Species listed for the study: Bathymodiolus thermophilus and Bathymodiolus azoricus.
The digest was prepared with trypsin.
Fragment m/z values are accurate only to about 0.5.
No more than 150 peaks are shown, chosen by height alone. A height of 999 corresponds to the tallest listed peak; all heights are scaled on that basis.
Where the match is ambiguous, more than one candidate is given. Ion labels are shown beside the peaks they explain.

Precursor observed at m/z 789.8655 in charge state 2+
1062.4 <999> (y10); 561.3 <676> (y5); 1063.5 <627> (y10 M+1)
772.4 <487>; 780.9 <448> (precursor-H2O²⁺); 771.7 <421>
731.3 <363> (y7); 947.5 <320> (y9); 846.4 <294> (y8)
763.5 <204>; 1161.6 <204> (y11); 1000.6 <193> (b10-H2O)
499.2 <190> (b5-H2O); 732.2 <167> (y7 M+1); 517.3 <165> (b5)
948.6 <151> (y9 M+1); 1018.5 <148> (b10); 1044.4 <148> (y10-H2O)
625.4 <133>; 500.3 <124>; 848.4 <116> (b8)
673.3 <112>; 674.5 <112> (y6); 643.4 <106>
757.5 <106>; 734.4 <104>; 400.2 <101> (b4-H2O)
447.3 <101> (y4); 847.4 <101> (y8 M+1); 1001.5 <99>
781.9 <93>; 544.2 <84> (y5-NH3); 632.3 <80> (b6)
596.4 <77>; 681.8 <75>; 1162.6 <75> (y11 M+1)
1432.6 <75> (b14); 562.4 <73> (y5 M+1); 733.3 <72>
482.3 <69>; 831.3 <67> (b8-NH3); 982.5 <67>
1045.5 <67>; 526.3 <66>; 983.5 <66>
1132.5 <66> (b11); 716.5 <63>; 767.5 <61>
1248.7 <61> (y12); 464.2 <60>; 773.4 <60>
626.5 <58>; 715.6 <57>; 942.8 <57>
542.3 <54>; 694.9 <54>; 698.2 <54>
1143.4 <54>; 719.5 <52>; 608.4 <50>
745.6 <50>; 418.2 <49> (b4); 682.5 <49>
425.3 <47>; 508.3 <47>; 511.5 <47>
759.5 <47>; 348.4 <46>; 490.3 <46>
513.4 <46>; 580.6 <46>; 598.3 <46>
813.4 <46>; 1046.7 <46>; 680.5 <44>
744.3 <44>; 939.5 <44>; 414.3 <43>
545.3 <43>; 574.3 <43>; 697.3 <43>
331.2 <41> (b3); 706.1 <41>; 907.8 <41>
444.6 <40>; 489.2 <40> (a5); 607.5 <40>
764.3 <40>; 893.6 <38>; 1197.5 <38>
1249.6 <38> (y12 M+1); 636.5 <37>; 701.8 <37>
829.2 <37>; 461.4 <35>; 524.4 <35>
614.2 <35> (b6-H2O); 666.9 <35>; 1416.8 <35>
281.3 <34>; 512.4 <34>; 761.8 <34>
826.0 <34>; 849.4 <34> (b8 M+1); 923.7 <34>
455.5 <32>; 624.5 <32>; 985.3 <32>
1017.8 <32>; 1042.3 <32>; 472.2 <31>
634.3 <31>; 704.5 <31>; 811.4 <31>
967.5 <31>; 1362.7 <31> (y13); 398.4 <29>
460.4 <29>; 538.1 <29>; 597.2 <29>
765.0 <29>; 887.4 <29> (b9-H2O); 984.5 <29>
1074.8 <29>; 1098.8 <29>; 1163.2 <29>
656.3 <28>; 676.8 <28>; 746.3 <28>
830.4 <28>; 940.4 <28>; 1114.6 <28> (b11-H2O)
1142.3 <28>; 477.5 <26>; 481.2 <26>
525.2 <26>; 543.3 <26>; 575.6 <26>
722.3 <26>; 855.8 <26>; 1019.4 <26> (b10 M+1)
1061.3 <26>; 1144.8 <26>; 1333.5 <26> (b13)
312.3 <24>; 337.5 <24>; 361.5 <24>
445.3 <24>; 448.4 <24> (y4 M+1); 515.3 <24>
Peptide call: TDNSVDTN[+0.9840]GINSNVK
Est. probability: 99%
Could also be: none
Chemical formula: C62H103N19O29 | Error: -0.3 ppm | Intensity explained: 52% | Bonds covered: 12 of 14 | Observed mass: 1577.716 Da | Order taken from the database: T1-D2, S12-N13